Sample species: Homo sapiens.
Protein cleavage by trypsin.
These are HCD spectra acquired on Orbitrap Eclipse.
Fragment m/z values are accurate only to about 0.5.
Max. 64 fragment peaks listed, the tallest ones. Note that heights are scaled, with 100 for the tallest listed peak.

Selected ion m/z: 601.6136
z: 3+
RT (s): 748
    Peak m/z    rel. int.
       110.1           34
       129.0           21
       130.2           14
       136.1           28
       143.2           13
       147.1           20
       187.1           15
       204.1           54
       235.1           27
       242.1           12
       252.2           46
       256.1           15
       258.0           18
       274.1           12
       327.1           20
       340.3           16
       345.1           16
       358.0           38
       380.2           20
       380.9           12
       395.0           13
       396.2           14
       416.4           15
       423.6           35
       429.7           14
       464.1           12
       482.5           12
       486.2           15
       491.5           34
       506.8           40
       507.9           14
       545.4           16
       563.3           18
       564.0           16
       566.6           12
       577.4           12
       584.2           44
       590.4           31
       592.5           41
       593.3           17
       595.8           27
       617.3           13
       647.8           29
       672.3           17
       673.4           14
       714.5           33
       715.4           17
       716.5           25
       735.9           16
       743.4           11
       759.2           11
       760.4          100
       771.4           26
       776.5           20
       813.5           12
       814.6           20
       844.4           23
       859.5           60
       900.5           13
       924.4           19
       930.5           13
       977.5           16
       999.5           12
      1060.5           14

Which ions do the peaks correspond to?
147.1 y1, 204.1 y2, 577.4 y6, 358.0 y7 2+, 813.5 y8, 900.5 y9, 1060.5 y10, 566.6 y11 2+, 647.8 y12 2+, 776.5 y15 2+, 252.2 b2, 396.2 b4, 672.3 b6, 743.4 b7, 545.4 b10 2+, 129.0 y1-H2O, 187.1 y2-NH3, 235.1 b2-NH3, 714.5 y7 or b13 2+, 595.8 parent-H2O 3+, 110.1 Imm-H, 136.1 Imm-Y

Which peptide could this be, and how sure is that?
NHSGLYAC(cam)SVHNSATGK
Estimated confidence: very high, 99%
Also possible: -

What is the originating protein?
Pregnancy-specific beta-1-glycoprotein 9 (PSG9, Q00887), residues 387 to 403.

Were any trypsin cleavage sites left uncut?
It has none.